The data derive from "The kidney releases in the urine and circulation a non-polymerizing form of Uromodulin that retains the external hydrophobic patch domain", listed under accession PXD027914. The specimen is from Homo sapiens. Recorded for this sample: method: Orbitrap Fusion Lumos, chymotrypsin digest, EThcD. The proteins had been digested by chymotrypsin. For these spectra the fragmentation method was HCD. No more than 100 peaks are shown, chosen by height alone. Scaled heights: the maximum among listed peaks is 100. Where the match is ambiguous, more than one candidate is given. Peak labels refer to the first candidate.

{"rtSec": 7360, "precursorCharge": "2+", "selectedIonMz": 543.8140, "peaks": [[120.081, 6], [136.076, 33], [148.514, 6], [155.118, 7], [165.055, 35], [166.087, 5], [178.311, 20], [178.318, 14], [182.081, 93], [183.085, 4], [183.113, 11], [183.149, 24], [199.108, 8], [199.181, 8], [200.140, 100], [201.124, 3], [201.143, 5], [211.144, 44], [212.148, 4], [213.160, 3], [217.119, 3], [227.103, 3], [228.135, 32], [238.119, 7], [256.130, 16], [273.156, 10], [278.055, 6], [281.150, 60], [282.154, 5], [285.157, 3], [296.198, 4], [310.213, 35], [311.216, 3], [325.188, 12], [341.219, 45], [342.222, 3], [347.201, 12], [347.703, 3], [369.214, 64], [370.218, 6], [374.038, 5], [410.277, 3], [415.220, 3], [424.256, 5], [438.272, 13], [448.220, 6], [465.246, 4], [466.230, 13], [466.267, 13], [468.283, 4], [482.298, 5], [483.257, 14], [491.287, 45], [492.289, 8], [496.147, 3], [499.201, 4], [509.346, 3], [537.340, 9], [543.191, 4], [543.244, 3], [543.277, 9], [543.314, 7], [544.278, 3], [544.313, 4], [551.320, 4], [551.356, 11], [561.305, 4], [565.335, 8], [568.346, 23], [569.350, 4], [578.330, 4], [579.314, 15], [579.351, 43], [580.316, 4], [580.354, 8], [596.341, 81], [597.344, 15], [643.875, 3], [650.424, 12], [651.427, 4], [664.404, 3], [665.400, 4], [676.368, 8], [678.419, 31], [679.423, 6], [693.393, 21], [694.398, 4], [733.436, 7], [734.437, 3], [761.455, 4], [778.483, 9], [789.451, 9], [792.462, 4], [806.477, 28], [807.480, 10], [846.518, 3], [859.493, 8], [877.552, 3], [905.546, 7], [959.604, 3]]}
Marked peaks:
182.08,y1
281.15,y2
491.29,y4
859.49,y8
228.14,b2
325.19,b3
483.26,b5
596.34,b6
693.39,b7
806.48,b8
905.55,b9
465.25,b5-H2O
466.23,b5-NH3
578.33,b6-H2O
579.31,b6-NH3
676.37,b7-NH3
789.45,b8-NH3
200.14,a2
568.35,a6
665.40,a7
778.48,a8
877.55,a9
183.15,int LP-CO
199.11,int PT
211.14,int LP
213.16,int IV
238.12,int PTG-H2O
256.13,int PTG
310.21,int PIV
369.21,int LPTG
466.27,int PTGIP
579.35,int PTGIPI
136.08,imm(Y)
183.09,y1 13C
201.14,a2 13C
212.15,int LP 13C
282.15,y2 13C
311.22,int PIV 13C
370.22,int LPTG 13C
492.29,y4 13C
569.35,a6 13C
580.32,b6-NH3 13C
580.35,int PTGIPI 13C
597.34,b6 13C
694.40,b7 13C
807.48,b8 13C
Call: NLPTGIPIVY (0.99)
Monoisotopic mass: 1085.6121 Da
Share of listed intensity explained: 70%
Residues the ladder does not order: N1-L2, T4-G5